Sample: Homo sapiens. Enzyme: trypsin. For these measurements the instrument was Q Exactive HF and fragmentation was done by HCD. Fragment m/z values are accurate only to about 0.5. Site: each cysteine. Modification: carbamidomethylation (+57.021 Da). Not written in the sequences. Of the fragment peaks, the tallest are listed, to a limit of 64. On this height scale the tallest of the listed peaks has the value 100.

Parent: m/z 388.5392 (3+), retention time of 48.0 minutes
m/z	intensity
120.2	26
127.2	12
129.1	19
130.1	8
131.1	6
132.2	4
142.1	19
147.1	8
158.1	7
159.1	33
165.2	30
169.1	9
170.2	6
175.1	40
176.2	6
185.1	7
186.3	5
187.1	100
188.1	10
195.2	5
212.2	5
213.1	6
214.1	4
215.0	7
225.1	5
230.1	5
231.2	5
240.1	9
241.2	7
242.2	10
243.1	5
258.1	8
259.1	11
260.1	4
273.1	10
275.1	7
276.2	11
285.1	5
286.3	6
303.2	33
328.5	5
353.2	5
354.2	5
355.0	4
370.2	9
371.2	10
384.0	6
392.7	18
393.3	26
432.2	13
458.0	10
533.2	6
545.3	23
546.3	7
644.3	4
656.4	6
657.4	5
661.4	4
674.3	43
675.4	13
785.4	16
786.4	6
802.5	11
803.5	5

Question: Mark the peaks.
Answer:
ion	m/z
y1 +R	175.1
y2 +K	303.2
y3 +E	432.2
y4 +L	545.3
y4++	273.1
y5 +E	674.3
y6 +Q	802.5
b2 +DV	215.0
y1-NH3	158.1
y5-H2O	656.4
y6-NH3	785.4
y6-H2O++	392.7
a2	187.1
y4 13C	546.3
y5 13C	675.4
y6-NH3 13C	786.4
y6 13C	803.5

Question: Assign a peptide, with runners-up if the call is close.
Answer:
1) DVFQELEKR: 0.99